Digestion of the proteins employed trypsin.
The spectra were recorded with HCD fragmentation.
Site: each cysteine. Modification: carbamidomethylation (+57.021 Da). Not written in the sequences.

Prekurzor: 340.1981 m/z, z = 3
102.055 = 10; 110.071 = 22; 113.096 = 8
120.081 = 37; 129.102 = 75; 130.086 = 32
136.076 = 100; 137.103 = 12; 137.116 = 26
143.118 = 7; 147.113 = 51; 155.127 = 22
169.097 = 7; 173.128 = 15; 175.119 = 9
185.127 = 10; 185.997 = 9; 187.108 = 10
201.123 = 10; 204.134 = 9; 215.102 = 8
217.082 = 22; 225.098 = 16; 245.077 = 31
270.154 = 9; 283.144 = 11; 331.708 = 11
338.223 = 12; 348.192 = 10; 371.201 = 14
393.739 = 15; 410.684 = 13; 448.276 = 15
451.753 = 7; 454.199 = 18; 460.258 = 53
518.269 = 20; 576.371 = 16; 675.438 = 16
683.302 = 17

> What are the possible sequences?
VDEVKSTIK [confident, 99%]

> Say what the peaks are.
m/z 102.055: E immonium
m/z 129.102: y1-H2O
m/z 130.086: y1-NH3
m/z 147.113: y1
m/z 187.108: a2
m/z 215.102: b2
m/z 338.223: y6 2+
m/z 393.739: y7-H2O 2+
m/z 448.276: y4
m/z 460.258: y8 2+
m/z 576.371: y5
m/z 675.438: y6

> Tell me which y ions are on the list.
y1, y4, y5, y6 and y8.